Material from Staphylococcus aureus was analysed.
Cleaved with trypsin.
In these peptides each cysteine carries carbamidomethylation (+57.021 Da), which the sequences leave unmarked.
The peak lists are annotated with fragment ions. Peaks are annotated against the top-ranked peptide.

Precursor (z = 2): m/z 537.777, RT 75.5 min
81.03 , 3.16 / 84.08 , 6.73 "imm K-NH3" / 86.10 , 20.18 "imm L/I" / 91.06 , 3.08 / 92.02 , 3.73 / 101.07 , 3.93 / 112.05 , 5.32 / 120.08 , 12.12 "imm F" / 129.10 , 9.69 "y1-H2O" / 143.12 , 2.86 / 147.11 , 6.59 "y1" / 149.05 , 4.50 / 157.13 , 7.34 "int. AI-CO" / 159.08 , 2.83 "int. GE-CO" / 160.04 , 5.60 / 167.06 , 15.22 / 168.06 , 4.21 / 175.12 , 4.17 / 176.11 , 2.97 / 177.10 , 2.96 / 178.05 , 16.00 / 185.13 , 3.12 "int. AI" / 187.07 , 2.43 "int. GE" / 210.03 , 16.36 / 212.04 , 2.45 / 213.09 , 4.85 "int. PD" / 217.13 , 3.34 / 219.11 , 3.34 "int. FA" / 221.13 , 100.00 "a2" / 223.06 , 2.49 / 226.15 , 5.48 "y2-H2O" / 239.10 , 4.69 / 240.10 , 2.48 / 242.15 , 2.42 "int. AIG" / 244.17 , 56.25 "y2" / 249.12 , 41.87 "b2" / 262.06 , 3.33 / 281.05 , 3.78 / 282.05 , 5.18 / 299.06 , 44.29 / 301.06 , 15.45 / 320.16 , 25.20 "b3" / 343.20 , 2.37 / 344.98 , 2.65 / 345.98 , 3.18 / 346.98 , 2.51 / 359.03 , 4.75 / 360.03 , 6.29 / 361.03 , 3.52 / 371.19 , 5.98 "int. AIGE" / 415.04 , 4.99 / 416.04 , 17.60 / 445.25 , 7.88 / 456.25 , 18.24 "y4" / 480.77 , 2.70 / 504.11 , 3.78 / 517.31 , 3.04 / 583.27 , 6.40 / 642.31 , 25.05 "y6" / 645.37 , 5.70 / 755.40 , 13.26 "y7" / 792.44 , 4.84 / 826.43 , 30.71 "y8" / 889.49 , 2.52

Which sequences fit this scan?
1. TFAIGEPDPK: 0.99

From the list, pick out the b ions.
b2 and b3.